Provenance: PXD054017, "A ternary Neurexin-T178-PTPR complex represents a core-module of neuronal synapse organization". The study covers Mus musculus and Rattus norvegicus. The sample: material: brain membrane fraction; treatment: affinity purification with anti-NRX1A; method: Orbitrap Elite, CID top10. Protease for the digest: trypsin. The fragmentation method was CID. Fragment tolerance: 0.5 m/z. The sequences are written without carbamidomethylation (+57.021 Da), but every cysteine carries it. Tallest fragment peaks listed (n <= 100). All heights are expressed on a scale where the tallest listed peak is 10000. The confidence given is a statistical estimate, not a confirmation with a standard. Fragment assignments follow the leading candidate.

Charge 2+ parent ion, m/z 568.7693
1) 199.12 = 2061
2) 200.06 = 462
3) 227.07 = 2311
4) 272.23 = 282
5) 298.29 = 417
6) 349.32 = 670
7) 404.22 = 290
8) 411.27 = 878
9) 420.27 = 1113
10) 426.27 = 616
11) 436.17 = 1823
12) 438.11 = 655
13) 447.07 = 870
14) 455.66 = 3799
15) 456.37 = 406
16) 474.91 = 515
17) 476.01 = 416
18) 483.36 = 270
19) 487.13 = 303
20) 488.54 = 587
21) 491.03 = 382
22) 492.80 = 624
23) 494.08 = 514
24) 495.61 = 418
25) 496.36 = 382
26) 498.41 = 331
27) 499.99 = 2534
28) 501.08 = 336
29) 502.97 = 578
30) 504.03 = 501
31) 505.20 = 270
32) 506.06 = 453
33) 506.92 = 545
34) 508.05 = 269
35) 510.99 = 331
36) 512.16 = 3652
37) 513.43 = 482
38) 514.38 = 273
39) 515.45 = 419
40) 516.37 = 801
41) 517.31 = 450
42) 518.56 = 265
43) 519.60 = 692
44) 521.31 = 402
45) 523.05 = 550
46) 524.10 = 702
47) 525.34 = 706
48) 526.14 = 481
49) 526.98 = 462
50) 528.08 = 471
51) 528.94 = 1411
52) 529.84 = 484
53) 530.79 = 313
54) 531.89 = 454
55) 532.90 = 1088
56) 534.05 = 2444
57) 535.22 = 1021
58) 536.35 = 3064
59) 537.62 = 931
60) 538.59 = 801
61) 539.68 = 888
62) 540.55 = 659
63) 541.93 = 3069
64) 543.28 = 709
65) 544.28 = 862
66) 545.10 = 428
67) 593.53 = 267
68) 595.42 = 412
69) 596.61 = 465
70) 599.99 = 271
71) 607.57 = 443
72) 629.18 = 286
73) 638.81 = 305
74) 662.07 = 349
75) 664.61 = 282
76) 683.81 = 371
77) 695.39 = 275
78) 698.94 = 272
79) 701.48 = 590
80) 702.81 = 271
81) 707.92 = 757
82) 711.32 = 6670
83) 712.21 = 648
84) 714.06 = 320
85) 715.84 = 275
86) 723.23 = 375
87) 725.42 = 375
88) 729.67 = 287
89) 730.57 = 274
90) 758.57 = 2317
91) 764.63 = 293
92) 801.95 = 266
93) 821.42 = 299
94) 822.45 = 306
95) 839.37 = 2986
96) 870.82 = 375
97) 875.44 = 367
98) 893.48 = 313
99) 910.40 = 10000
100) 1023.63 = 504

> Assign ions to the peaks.
349.32 y3; 436.17 y4; 711.32 y6; 839.37 y7; 420.27 y7^2+; 910.40 y8; 455.66 y8^2+; 512.16 y9^2+; 227.07 b2; 298.29 b3; 426.27 b4; 875.44 b8; 411.27 y7-H2O^2+; 199.12 a2; 712.21 y6 isotope

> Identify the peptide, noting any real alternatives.
ILAQCDSSSR - 99%

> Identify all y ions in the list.
y3, y4, y6, y7, y8 and y9.

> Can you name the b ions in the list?
b2, b3, b4 and b8.

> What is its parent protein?
Isoform 8 of SH3 and multiple ankyrin repeat domains protein 3 (Shank3, Q4ACU6-9, Mus musculus), residues 13 to 22; it is shared, with other genes numbering 2.